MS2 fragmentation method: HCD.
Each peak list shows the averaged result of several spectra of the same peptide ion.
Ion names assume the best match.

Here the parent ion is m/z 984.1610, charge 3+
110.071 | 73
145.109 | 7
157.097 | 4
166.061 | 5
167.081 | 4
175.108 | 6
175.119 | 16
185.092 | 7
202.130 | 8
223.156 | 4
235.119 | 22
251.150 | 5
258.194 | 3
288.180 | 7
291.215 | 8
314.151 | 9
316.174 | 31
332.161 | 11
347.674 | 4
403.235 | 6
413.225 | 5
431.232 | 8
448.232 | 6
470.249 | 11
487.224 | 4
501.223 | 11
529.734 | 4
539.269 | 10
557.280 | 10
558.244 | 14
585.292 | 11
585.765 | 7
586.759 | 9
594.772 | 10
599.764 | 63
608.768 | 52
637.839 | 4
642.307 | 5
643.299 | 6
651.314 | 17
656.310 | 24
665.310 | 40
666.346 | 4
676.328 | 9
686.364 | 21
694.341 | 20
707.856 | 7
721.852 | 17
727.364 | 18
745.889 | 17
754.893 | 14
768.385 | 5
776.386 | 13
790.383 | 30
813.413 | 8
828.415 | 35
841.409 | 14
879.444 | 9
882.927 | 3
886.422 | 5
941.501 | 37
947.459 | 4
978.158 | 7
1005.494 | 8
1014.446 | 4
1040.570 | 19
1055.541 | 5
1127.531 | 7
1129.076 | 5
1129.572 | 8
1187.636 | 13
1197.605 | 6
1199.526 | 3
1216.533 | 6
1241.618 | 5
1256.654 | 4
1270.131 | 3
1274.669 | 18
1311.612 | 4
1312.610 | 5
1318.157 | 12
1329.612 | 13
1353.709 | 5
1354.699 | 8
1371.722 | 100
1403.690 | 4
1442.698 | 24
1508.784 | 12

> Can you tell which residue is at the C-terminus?
Arginine, symbol R.

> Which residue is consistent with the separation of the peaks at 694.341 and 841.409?
Taking the difference yields 147.068, in agreement with phenylalanine (F), residue mass 147.068.

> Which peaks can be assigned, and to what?
175.119 y1; 448.232 y3; 585.292 y4; 727.364 y6; 828.415 y7; 941.501 y8; 1040.570 y9; 1187.636 y10; 1274.669 y11; 637.839 y11++; 1371.722 y12; 686.364 y12++; 1508.784 y13; 754.893 y13++; 1055.541 y19++; 1129.076 y20++; 1197.605 y21++; 1318.157 y24++; 202.130 b1; 316.174 b2; 413.225 b3; 470.249 b4; 557.280 b5; 694.341 b6; 347.674 b6++; 841.409 b7; 501.223 b8++; 529.734 b9++; 558.244 b10++; 1216.533 b11; 608.768 b11++; 1329.612 b12; 665.310 b12++; 1442.698 b13; 721.852 b13++; 790.383 b14++; 1005.494 b18++; 1256.654 y11-H2O; 1353.709 y12-H2O; 1354.699 y12-NH3; 745.889 y13-H2O++; 539.269 b5-H2O; 676.328 b6-H2O; 599.764 b11-H2O++; 1311.612 b12-H2O; 288.180 a2; 666.346 a6; 813.413 a7; 978.158 precursor-H2O+++; 157.097 internal PS-CO; 167.081 internal PS-H2O; 185.092 internal PS; 223.156 internal IH-CO; 235.119 internal HP; 251.150 internal IH; 314.151 internal PSF-H2O; 332.161 internal PSF; 431.232 internal PSFV; 110.071 imm. H; 145.109 intact tag; 1129.572 y20++ isotope; 1312.610 b12-H2O isotope

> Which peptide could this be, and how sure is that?
- [+144.1021]-GNPGSHFC[+57.0215]GGTLIHPSFVLTAAHC[+57.0215]LR | confident

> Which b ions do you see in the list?
b1, b2, b3, b4, b5, b6, b7, b8, b9, b10, b11, b12, b13, b14 and b18.

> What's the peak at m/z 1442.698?
m/z 1442.698 = b13; the first 13 residues (GNPGSHFCGGTLI), charge 1+.

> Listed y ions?
y1, y3, y4, y6, y7, y8, y9, y10, y11, y12, y13, y19, y20, y21 and y24.